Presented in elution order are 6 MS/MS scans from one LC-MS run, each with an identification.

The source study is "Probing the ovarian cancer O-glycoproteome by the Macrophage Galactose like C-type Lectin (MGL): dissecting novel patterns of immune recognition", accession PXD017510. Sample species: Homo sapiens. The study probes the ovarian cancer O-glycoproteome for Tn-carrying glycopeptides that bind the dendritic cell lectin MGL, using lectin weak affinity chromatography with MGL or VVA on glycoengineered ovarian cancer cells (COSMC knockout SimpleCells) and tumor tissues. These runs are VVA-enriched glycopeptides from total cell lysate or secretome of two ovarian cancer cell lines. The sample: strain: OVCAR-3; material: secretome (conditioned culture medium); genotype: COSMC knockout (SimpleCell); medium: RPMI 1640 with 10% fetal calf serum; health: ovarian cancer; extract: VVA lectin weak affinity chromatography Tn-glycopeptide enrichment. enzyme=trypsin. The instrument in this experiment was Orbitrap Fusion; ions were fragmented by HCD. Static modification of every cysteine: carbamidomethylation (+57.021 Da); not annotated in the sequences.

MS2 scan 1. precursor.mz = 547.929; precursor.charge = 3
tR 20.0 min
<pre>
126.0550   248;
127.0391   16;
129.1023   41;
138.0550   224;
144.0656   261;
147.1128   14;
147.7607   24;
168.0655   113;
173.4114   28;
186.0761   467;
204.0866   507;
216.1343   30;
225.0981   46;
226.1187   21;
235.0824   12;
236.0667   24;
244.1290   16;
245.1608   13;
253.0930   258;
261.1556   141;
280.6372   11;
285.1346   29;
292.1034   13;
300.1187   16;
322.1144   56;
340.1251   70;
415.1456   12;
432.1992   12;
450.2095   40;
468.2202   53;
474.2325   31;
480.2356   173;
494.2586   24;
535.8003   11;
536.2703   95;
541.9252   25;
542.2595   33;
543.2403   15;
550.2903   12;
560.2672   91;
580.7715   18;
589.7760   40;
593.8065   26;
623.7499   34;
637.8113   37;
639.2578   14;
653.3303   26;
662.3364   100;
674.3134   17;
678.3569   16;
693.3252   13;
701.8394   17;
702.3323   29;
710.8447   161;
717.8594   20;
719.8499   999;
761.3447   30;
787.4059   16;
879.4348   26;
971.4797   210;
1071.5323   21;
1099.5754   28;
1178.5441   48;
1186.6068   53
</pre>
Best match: DHSKPISNPSDNK plus O-linked sugar of composition HexNAc1 (+203.079 Da), site not determined
P(correct): 90%
Peak annotations: y1-H2O (129.1023) | HexNAc fragment oxonium (138.0550) | HexNAc fragment oxonium (144.0656) | y1 (147.1128) | HexNAc-2H2O oxonium (168.0655) | HexNAc-H2O oxonium (186.0761) | HexNAc oxonium (204.0866) | SK internal (216.1343) | a2 (225.0981) | b2-H2O (235.0824) | y2-NH3 (244.1290) | b2 (253.0930) | y2 (261.1556) | y5++ (280.6372) | PSD internal (300.1187) | b3-H2O (322.1144) | b3 (340.1251) | b4-H2O (450.2095) | b4 (468.2202) | b9-NH3++ (480.2356) | y5-H2O (542.2595) | y5-NH3 (543.2403) | y10++ (550.2903) | y5 (560.2672) | b11-H2O++ (580.7715) | b11++ (589.7760) | y11++ (593.8065) | y12-H2O++ (653.3303) | y12++ (662.3364) | y6 (674.3134) | b6 (678.3569) | Y0++ (719.8499) | y7 (761.3447) | b8 (879.4348) | y9 (971.4797) | y10 (1099.5754) | b11 (1178.5441) | y11 (1186.6068)

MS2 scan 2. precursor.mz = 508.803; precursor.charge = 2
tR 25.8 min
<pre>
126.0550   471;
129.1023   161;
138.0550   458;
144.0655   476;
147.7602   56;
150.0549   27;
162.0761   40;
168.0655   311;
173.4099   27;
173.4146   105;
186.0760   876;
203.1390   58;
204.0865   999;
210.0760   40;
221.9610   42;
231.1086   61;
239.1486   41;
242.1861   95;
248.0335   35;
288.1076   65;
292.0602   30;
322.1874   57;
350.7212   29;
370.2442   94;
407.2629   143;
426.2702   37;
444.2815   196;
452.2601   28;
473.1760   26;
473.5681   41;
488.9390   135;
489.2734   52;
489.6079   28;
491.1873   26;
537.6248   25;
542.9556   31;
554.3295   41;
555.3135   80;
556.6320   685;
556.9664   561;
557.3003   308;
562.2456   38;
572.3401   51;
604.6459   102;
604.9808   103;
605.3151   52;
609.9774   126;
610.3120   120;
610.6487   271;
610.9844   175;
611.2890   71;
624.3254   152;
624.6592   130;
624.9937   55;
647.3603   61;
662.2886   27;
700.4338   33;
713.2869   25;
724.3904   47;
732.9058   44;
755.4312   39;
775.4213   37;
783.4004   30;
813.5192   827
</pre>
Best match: IKQPT(+203.08)VK
P(correct): 90%
Peak annotations: y1-H2O (129.1023) | HexNAc fragment oxonium (138.0550) | HexNAc fragment oxonium (144.0655) | HexNAc-2H2O oxonium (168.0655) | HexNAc-H2O oxonium (186.0760) | HexNAc oxonium (204.0865) | b2 (242.1861) | y6++ (350.7212) | b3 (370.2442) | Y0++ (407.2629) | y4-H2O (426.2702) | y4 (444.2815) | y5-H2O (554.3295) | y5-NH3 (555.3135) | y5 (572.3401) | y6 (700.4338) | Y0 (813.5192)

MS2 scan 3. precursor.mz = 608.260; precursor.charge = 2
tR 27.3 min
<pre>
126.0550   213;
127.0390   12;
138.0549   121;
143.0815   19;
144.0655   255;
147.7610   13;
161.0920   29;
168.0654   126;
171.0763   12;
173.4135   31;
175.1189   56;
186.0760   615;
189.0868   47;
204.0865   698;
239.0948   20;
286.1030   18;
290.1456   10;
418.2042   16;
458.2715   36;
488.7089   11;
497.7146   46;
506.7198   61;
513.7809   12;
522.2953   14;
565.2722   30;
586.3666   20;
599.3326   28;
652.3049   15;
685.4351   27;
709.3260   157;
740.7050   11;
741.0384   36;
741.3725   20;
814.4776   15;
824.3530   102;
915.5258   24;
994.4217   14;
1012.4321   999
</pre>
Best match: STDGSFQDR with O-linked sugar of composition HexNAc1 (+203.079 Da); the site is not settled
P(correct): 90%
Peak annotations: HexNAc fragment oxonium (138.0549) | HexNAc fragment oxonium (144.0655) | a2 (161.0920) | HexNAc-2H2O oxonium (168.0654) | b2-H2O (171.0763) | y1 (175.1189) | HexNAc-H2O oxonium (186.0760) | b2 (189.0868) | HexNAc oxonium (204.0865) | b3-H2O (286.1030) | y2 (290.1456) | y3 (418.2042) | Y0++ (506.7198) | y4 (565.2722) | y5 (652.3049) | y6 (709.3260) | y7 (824.3530) | Y0 (1012.4321)

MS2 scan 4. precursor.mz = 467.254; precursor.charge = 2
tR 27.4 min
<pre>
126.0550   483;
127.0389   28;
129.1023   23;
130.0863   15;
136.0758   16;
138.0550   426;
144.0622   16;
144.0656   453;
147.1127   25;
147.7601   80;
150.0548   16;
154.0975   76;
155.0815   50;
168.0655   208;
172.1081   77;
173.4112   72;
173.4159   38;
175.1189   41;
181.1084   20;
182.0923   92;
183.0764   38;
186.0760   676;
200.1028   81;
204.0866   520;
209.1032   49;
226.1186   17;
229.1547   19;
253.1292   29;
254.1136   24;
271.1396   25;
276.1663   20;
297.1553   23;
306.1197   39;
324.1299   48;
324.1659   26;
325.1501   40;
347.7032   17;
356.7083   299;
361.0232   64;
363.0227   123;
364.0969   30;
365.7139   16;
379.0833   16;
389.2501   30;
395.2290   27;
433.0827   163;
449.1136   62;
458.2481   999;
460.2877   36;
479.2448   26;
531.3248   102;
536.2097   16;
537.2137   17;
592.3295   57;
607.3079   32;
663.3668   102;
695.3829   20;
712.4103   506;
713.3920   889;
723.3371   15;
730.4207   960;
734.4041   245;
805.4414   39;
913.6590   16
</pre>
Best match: QAAALT(+203.08)R
P(correct): 90%
Peak annotations: HexNAc fragment oxonium (138.0550) | HexNAc fragment oxonium (144.0656) | HexNAc-2H2O oxonium (168.0655) | a2 (172.1081) | y1 (175.1189) | b2-H2O (182.0923) | b2-NH3 (183.0764) | HexNAc-H2O oxonium (186.0760) | b2 (200.1028) | HexNAc oxonium (204.0866) | b3-H2O (253.1292) | b3-NH3 (254.1136) | b3 (271.1396) | y2 (276.1663) | b4-H2O (324.1659) | b4-NH3 (325.1501) | Y0++ (365.7139) | y3 (389.2501) | y4 (460.2877) | y5 (531.3248) | Y0 (730.4207)

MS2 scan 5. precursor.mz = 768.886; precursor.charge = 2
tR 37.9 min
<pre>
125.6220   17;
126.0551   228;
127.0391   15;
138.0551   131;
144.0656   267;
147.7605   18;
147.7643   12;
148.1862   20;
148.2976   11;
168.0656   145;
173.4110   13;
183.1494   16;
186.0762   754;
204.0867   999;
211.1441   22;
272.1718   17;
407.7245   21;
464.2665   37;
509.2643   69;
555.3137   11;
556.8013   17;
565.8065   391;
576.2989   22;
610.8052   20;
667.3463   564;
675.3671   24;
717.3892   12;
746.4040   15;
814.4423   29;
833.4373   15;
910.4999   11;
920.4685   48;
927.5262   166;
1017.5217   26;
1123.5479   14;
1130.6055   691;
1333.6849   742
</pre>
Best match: LPSSAVTPR, carrying O-linked sugar of composition HexNAc3 (+609.238 Da) at an undetermined site
P(correct): 90%
Peak annotations: HexNAc fragment oxonium (138.0551) | HexNAc fragment oxonium (144.0656) | HexNAc-2H2O oxonium (168.0656) | a2 (183.1494) | HexNAc-H2O oxonium (186.0762) | HexNAc oxonium (204.0867) | b2 (211.1441) | y2 (272.1718) | y8++ (407.7245) | Y0++ (464.2665) | b6 (555.3137) | Y1++ (565.8065) | y7 (717.3892) | y8 (814.4423) | Y0 (927.5262) | Y1 (1130.6055)

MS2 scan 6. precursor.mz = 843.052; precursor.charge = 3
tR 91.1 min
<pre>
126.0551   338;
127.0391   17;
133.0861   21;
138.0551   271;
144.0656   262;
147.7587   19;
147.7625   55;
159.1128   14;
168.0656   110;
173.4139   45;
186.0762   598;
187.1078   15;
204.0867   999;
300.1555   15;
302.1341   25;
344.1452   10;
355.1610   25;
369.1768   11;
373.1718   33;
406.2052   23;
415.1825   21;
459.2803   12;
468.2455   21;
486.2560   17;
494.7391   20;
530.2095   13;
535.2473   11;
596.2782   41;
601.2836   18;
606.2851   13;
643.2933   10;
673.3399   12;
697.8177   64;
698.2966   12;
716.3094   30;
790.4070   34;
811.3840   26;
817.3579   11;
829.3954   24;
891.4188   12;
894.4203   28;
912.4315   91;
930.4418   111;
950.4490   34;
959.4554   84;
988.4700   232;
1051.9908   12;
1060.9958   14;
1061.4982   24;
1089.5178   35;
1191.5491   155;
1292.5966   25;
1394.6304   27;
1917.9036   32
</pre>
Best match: SVDALDDLTPPSTAESGSR + O-linked sugar of composition HexNAc3 (+609.238 Da) (site open)
P(correct): 90%
Peak annotations: HexNAc fragment oxonium (138.0551) | HexNAc fragment oxonium (144.0656) | a2 (159.1128) | HexNAc-2H2O oxonium (168.0656) | HexNAc-H2O oxonium (186.0762) | b2 (187.1078) | HexNAc oxonium (204.0867) | DAL internal (300.1555) | b3 (302.1341) | LDD internal (344.1452) | b4-H2O (355.1610) | b4 (373.1718) | y4 (406.2052) | DALD internal (415.1825) | b5-H2O (468.2455) | b5 (486.2560) | y10++ (494.7391) | y5 (535.2473) | b6 (601.2836) | y6 (606.2851) | b7-H2O (698.2966) | b7 (716.3094) | b8-H2O (811.3840) | b8 (829.3954) | y9 (891.4188) | b9-H2O (912.4315) | b9 (930.4418) | Y0++ (959.4554) | y10 (988.4700) | Y1++ (1060.9958) | Y1++ isotope (1061.4982) | y11 (1089.5178) | Y0 (1917.9036)